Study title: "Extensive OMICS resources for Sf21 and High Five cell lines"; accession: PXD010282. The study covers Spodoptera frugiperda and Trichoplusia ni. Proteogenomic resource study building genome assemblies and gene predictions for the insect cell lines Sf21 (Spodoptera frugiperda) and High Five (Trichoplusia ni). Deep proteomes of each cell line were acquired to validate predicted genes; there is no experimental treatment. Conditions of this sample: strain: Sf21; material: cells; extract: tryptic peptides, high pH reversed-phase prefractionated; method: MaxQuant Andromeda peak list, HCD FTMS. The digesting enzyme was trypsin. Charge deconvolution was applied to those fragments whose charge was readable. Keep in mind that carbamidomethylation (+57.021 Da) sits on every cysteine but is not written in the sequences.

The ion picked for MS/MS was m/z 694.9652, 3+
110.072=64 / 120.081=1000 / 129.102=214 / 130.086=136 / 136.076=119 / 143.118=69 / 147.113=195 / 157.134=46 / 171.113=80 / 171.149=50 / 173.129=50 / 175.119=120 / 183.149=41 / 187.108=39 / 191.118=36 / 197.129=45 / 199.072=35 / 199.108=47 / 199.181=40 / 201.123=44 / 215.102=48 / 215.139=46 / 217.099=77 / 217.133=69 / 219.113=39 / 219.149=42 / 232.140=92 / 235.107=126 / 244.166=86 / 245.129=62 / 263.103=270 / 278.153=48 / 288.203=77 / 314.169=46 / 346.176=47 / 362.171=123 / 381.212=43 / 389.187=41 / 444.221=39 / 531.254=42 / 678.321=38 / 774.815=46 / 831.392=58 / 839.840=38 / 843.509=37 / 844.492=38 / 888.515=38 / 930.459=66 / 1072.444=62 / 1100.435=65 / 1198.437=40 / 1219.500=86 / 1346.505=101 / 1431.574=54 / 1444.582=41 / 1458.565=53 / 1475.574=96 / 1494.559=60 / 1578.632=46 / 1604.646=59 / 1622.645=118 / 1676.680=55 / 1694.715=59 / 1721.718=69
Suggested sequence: FDVVFPENNFATEEQMK with a calcium ion in place of two protons (+37.947 Da); the site is not settled - weak, 40%
Peak identities: 120.081 [imm(F)], 263.103 [b2], 129.102 [y1-H2O], 147.113 [y1], 130.086 [y1-NH3], 235.107 [a2], 362.171 [b3], 1622.645 [y13], 1475.574 [y12], 1721.718 [y14], 217.133 [int. FP-CO], 1100.435 [b9], 1072.444 [a9], 245.129 [int. FP], 1604.646 [y13-H2O], 278.153 [y2], 215.102 [int. DV], 314.169 [int. DVV], 389.187 [y3-NH3], 219.113 [int. FA], 187.108 [int. DV-CO], 191.118 [int. FA-CO]